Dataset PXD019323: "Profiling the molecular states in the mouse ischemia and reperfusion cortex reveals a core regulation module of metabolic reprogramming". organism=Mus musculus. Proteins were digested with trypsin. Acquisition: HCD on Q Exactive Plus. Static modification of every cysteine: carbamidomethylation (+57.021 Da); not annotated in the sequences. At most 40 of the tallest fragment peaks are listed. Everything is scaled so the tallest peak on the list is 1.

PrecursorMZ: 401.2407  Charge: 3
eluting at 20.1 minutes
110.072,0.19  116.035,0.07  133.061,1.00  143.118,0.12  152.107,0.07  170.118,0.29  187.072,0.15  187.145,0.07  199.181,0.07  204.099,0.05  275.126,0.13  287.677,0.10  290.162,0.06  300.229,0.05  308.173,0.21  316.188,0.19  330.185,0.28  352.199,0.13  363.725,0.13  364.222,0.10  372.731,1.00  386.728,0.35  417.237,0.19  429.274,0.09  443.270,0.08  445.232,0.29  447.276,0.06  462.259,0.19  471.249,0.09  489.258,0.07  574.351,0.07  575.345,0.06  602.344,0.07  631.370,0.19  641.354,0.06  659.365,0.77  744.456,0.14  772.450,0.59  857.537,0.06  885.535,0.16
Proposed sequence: GLHHK(+86.04)ILLAN
Conf.: 90%
Modified residues: hydroxyisobutyrylation on K5 | Calculated mass: 1200.6979 Da | Bonds covered: 7 of 9 | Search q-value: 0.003 | Observed mass: 1200.700 Da | Specificity: one end was not made by the enzyme | Order taken from the database: G1-H3
Matched peaks: 110.072 (immonium H) | 116.035 (y(1)-NH3+) | 133.061 (y(1)+) | 143.118 (a(2)+) | 187.072 (y(2)-NH3+) | 204.099 (y(2)+) | 275.126 (internal HH) | 290.162 (b(3)-H2O+) | 308.173 (b(3)+) | 330.185 (b(5)++) | 352.199 (internal HK(+86.04)) | 386.728 (b(6)++) | 417.237 (a(4)+) | 443.270 (b(7)++) | 445.232 (b(4)+) | 489.258 (internal HHK(+86.04)) | 602.344 (internal LHHK(+86.04)) | 631.370 (a(5)+) | 641.354 (b(5)-H2O+) | 659.365 (b(5)+) | 744.456 (a(6)+) | 772.450 (b(6)+) | 857.537 (a(7)+) | 885.535 (b(7)+)